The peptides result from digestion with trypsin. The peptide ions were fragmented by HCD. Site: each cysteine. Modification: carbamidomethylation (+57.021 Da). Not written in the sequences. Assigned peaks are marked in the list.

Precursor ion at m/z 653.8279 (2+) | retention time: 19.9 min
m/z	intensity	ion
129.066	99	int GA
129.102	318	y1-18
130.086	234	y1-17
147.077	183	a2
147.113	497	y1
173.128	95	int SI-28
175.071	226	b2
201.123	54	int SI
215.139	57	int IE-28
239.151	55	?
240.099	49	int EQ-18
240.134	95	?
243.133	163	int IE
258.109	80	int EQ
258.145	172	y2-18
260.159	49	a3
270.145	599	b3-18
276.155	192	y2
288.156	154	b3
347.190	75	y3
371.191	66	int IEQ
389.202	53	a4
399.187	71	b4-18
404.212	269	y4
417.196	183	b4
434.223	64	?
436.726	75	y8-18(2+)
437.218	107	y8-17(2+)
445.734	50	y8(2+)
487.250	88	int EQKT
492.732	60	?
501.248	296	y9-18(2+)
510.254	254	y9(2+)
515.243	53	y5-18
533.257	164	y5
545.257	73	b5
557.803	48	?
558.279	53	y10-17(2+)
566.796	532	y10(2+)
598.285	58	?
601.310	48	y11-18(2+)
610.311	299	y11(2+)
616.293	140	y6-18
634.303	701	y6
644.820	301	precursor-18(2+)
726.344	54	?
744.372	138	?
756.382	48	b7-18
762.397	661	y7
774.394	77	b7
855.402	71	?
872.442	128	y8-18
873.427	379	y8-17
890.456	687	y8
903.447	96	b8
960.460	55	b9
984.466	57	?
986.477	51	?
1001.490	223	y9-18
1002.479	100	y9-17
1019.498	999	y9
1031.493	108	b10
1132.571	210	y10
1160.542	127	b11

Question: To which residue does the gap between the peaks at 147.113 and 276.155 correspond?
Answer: A residue mass of 129.043, that of glutamate (E), matches the observed gap of 129.042.

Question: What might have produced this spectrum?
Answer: SSIEQKTEGAEK
Match confidence: 99%

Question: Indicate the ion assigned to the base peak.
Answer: m/z 1019.498, ion y9, the last 9 residues (EQKTEGAEK), charge 1+.

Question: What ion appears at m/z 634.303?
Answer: Identity of m/z 634.303: y6 - the last 6 residues (TEGAEK), charge 1+.

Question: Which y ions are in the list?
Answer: y1, y2, y3, y4, y5, y6, y7, y8, y9, y10 and y11.